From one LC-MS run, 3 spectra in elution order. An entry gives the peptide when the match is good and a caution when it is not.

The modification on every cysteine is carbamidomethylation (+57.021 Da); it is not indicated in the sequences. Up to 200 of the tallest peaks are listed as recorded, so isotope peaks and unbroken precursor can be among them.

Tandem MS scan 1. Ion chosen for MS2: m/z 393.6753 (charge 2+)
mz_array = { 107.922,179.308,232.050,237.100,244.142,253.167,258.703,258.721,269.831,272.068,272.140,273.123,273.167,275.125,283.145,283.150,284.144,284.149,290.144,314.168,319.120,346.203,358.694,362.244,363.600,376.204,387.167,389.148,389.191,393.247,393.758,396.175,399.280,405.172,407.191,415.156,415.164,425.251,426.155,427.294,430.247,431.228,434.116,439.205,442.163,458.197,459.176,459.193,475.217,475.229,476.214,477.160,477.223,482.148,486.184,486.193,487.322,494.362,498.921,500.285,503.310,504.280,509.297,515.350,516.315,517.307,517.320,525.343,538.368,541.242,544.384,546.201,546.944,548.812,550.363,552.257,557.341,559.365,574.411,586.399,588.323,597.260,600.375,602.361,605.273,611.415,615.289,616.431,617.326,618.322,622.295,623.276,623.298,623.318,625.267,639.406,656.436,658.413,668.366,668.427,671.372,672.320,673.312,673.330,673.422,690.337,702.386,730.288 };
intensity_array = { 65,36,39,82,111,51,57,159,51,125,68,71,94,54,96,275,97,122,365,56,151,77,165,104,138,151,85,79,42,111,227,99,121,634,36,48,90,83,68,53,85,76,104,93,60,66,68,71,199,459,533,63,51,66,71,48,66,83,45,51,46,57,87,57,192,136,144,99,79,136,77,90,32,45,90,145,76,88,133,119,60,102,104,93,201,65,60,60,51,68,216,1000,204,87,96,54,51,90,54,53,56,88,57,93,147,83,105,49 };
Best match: no confident match

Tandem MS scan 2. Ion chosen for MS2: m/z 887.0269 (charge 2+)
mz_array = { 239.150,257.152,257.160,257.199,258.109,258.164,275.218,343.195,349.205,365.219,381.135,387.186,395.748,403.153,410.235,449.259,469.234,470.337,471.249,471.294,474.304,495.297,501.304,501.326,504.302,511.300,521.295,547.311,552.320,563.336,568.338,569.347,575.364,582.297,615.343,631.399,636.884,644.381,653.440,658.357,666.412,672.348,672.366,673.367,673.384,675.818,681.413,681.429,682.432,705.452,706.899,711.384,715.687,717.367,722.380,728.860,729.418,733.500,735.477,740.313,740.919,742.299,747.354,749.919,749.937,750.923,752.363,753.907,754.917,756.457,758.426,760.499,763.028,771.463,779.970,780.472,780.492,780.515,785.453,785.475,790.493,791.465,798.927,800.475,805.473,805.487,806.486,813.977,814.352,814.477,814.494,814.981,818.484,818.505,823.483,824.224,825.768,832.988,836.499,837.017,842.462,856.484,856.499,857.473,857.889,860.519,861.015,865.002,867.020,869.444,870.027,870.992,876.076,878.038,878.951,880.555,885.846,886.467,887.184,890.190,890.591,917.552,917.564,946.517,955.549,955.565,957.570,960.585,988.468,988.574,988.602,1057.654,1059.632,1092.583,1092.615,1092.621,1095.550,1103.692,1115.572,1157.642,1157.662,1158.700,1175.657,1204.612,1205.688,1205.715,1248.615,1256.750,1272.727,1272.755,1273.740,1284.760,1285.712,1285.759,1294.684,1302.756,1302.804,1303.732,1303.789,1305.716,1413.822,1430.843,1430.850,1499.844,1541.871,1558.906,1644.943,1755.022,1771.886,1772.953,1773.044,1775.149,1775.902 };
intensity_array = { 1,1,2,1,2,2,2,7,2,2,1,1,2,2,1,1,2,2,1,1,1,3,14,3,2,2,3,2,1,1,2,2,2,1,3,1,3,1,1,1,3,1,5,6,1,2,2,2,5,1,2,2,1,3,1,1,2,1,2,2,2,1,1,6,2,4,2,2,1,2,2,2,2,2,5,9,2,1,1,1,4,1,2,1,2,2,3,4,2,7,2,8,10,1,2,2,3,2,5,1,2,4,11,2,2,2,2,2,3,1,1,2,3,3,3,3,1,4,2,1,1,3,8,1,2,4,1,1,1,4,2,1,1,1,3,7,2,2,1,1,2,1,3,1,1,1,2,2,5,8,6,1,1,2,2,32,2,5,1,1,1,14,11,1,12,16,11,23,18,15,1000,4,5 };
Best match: TIQKPIHVALGNPEKK
Certainty: probable, 90%
Marked peaks: 257.199 = y2-H2O+; 343.195 = b3+; 471.294 = b4+; 501.304 = y4+; 615.343 = y5+; 653.440 = a6+; 672.366 = y6+; 681.429 = b6+; 740.919 = b14-H2O++; 749.919 = b14++; 785.453 = y7+; 790.493 = a7+; 800.475 = b7-H2O+; 813.977 = b15++; 814.477 = b15++ M+1; 814.981 = b15++ M+2; 818.484 = b7+; 836.499 = y15++; 856.484 = y8+; 917.552 = b8+; 955.565 = y9+; 988.602 = b9+; 1092.615 = y10+; 1158.700 = b11+; 1272.755 = b12+; 1302.756 = y12+; 1413.822 = y13-NH3+; 1430.850 = y13+; 1541.871 = y14-NH3+; 1558.906 = y14+; 1773.044 = prec+

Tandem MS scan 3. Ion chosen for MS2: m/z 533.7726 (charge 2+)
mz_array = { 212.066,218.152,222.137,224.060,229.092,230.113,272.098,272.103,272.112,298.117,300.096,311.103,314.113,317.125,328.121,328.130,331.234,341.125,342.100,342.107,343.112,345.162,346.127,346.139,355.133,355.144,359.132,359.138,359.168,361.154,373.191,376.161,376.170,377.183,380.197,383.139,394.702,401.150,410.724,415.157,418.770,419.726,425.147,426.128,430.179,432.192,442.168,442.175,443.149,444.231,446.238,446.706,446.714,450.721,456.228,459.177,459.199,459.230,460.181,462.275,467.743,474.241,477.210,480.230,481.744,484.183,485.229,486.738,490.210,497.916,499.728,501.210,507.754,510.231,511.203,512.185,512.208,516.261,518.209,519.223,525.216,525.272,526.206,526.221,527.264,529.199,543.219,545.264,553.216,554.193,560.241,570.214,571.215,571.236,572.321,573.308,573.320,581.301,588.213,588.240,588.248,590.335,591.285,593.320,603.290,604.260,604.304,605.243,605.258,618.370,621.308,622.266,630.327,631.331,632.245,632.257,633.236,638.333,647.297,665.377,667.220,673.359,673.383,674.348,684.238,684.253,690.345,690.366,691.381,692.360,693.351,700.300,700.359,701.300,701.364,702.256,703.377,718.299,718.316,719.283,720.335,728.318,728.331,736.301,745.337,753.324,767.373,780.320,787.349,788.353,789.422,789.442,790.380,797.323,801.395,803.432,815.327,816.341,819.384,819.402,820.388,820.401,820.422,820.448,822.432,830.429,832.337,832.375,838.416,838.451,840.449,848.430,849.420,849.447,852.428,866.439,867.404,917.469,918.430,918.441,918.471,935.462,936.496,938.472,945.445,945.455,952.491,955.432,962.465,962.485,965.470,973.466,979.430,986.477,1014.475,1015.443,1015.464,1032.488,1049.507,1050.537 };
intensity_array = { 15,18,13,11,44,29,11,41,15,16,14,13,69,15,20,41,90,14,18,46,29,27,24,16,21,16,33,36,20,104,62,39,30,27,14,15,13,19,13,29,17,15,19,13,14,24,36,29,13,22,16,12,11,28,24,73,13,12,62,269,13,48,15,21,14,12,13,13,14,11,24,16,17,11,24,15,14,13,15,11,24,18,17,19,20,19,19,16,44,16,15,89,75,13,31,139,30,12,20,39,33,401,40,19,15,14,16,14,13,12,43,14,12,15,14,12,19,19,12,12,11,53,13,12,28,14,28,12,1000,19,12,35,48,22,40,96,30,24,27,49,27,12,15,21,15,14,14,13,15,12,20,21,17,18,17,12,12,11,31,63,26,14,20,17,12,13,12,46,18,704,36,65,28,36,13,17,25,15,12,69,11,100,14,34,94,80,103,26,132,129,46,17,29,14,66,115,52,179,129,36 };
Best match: NNFTQMIAK
Certainty: secure, 99%
Marked peaks: 212.066 = b2-NH3+; 218.152 = y2+; 229.092 = b2+; 230.113 = int(TQ); 331.234 = y3+; 359.132 = b3-NH3+; 361.154 = int(TQM); 373.191 = int(QMI); 376.161 = b3+; 377.183 = int(FTQ); 410.724 = y7-H2O++; 419.726 = y7++; 459.199 = b4-H2O+; 462.275 = y4+; 467.743 = y8-H2O++; 474.241 = int(TQMI); 477.210 = b4+; 573.308 = y5-NH3+; 588.240 = b5-NH3+; 590.335 = y5+; 674.348 = y6-NH3+; 691.381 = y6+; 718.299 = b6-H2O+; 719.283 = b6-NH3+; 736.301 = b6+; 820.448 = y7-H2O+; 832.375 = b7-NH3+; 838.451 = y7+; 935.462 = y8-NH3+; 952.491 = y8+

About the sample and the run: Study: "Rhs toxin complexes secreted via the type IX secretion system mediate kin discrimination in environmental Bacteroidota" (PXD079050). The sample was obtained from Chryseobacterium nematophagum. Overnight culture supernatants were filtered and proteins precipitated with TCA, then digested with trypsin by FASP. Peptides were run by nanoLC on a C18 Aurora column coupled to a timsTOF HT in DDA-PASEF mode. Sample conditions: material: culture supernatant (secreted proteins); genotype: wild type; time: overnight culture; extract: TCA precipitation. The protease used was trypsin. The mass spectrometer used for acquisition was timsTOF HT.